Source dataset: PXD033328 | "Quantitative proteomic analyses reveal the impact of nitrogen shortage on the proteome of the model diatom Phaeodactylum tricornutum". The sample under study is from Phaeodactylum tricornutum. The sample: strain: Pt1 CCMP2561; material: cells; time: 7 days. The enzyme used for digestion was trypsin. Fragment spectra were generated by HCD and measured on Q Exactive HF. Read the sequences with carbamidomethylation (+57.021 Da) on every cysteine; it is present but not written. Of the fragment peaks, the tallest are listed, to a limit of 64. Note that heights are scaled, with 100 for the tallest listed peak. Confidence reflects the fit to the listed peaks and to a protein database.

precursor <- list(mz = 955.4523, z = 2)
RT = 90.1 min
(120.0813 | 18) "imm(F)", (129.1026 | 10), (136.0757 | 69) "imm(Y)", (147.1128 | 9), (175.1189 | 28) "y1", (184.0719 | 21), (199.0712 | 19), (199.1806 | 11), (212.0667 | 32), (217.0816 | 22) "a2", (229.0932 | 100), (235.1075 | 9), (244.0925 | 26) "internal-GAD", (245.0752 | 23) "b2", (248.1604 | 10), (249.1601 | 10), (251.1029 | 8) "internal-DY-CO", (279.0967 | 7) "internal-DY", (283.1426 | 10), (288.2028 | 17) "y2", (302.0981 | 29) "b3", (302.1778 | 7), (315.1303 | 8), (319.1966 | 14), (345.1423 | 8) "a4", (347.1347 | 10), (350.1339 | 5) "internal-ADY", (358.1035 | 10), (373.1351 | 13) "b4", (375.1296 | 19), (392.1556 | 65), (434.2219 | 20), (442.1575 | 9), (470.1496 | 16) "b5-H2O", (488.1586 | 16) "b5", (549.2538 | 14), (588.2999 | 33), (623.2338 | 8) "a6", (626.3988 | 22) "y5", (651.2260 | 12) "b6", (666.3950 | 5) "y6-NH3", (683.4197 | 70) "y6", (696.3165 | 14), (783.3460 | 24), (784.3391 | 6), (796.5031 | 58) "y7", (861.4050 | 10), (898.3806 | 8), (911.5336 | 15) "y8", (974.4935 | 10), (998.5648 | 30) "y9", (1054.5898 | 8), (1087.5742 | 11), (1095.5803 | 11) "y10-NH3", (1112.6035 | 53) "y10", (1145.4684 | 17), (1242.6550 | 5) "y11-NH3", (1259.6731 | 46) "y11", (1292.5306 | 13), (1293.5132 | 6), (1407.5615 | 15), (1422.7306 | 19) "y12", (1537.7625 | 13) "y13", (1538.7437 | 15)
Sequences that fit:
- N(+0.98)EGADYFNSDIGPQILR (98%)
Modifications: deamidation on N1
Molecular formula: C83H124N22O30
Error: +2.4 ppm
Share of listed intensity explained: 52%
Protein's organism: Phaeodactylum tricornutum
Measured neutral mass: 1908.890 Da